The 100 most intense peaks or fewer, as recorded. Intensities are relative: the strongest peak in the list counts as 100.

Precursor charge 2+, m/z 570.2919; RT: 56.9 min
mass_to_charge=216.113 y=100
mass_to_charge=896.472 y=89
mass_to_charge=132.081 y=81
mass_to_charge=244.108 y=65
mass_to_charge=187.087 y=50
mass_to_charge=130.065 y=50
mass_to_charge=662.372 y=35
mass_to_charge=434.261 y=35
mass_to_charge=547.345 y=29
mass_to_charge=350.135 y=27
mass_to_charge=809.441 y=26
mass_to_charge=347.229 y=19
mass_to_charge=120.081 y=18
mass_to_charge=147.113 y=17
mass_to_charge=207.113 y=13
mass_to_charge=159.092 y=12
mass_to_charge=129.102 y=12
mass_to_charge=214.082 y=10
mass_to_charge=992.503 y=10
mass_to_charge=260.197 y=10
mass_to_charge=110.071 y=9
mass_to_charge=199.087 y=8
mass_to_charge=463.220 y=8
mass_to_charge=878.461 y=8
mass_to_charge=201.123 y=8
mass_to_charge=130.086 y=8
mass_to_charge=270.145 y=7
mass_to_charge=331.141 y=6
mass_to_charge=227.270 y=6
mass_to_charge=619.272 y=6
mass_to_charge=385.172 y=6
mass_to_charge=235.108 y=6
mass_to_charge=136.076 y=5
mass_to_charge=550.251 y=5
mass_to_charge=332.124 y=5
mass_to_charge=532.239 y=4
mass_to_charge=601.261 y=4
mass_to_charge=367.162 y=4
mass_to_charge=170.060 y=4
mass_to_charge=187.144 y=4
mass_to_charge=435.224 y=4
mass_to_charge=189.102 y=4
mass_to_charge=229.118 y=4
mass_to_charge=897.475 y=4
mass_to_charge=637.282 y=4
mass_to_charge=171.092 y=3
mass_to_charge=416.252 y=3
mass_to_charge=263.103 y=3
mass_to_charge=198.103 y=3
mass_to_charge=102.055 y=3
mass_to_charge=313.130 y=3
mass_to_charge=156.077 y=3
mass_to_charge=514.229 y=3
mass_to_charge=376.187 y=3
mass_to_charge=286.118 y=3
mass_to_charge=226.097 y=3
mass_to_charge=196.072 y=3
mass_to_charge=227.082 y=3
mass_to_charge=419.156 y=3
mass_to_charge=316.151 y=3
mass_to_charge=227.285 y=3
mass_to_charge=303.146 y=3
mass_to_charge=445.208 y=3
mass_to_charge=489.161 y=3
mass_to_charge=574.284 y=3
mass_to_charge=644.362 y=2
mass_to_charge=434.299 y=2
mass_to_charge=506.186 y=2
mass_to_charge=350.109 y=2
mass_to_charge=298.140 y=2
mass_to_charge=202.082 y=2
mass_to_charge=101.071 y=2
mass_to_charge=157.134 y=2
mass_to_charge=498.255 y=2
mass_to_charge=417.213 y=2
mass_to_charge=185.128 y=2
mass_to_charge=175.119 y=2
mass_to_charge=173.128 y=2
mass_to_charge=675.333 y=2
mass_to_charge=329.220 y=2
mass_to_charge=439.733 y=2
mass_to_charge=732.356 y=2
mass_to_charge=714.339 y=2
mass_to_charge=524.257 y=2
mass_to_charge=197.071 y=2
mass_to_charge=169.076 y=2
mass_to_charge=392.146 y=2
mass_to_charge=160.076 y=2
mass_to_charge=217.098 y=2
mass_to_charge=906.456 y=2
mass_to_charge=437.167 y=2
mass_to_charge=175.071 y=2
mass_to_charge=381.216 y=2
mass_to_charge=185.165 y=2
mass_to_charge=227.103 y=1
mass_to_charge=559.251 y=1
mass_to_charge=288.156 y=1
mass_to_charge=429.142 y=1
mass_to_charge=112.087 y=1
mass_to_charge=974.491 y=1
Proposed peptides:
- GWSFDISSLK (99%)
Monoisotopic mass: 1138.5659 Da; Bonds covered: 8 of 9; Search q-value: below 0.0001; Order taken from the database: G1-W2
Assigned peaks: 216.113 is a2 | 896.472 is y8 | 244.108 is b2 | 662.372 is y6 | 434.261 is y4 | 547.345 is y5 | 350.135 is internal-SFD | 809.441 is y7 | 347.229 is y3 | 120.081 is imm F | 147.113 is y1 | 207.113 is internal-SF-28 | 159.092 is imm W | 129.102 is y1-18 | 260.197 is y2 | 463.220 is internal-SFDI | 878.461 is y8-18 | 201.123 is internal-IS | 130.086 is y1-17 | 270.145 is internal-ISS-18 | 331.141 is b3 | 235.108 is internal-SF | 332.124 is internal-SFD-18 | 229.118 is internal-DI | 897.475 is y8 iso1 | 416.252 is y4-18 | 263.103 is internal-FD | 313.130 is b3-18 | 376.187 is internal-FDI | 226.097 is b2-18 | 316.151 is internal-DIS | 303.146 is a3 | 644.362 is y6-18 | 298.140 is internal-DIS-18 | 173.128 is internal-IS-28 | 329.220 is y3-18 | 439.733 is y8-18^2 | 217.098 is internal-SF-18 | 175.071 is internal-SS | 288.156 is internal-ISS

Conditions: The peptides result from digestion with trypsin. Fragmentation was carried out by HCD.